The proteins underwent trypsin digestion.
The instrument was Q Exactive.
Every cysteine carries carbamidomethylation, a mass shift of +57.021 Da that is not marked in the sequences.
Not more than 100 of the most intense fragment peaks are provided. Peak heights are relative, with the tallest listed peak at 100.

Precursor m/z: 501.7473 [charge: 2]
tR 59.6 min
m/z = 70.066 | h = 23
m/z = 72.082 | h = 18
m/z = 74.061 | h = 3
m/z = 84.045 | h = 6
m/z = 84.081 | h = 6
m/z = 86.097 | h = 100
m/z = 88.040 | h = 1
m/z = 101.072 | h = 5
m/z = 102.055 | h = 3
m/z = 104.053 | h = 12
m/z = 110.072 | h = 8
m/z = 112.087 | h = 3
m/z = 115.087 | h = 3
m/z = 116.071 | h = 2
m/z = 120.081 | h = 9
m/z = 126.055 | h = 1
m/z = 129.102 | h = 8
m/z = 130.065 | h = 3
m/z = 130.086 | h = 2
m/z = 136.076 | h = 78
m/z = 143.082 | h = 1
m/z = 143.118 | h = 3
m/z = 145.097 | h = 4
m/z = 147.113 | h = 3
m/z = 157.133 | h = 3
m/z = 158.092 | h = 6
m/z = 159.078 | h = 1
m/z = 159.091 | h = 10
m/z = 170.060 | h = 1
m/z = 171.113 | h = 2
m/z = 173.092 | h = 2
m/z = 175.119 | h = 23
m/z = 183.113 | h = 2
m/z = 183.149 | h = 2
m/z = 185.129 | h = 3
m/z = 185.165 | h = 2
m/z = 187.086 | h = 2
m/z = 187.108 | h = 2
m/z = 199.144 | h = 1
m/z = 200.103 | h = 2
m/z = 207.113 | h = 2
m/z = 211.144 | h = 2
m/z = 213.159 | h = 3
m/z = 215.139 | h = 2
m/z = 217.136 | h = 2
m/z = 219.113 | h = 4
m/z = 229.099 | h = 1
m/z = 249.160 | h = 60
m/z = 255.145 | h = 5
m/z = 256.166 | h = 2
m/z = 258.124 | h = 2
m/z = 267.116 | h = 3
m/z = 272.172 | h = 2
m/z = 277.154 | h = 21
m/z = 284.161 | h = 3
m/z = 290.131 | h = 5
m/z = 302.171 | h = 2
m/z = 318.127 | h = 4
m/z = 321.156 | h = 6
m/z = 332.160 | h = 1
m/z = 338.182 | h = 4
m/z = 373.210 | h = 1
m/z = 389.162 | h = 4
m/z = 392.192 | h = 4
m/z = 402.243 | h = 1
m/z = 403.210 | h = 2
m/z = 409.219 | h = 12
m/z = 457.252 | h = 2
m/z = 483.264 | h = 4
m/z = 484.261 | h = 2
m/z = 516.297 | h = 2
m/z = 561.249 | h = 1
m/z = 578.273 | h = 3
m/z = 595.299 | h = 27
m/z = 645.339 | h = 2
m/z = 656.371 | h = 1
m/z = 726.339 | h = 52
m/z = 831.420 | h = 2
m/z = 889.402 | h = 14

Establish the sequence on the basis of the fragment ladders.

Precursor m/z 501.7473 at 2+ works out to 1001.480 Da neutral mass.

Beginning at water plus a proton (19.018), read the y ions from the C-terminus:
y1 175.119: +156.101 = R
y2 338.182: +163.063 = Y
y3 409.219: +71.037 = A
y4 595.299: +186.080 = W
y5 726.339: +131.040 = M
y6 889.402: +163.063 = Y
The gap from the last y ion to the whole peptide (MH+) is 113.09, which corresponds to L/I

Peptide: LYMWAYR | calculated mass: 1001.479 Da. These steps cannot tell L from I.

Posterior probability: 0.99
Marked peaks: [(86.097, "L/I immonium"), (104.053, "M immonium"), (112.087, "R-NH3 immonium"), (136.076, "Y immonium"), (158.092, "y_1-NH3"), (159.091, "W immonium"), (175.119, "y_1"), (249.160, "a_2"), (258.124, "int WA"), (277.154, "b_2"), (290.131, "int MW-CO"), (318.127, "int MW"), (321.156, "y_2-NH3"), (338.182, "y_2"), (389.162, "int MWA"), (392.192, "y_3-NH3"), (409.219, "y_3"), (578.273, "y_4-NH3"), (595.299, "y_4"), (726.339, "y_5"), (889.402, "y_6")]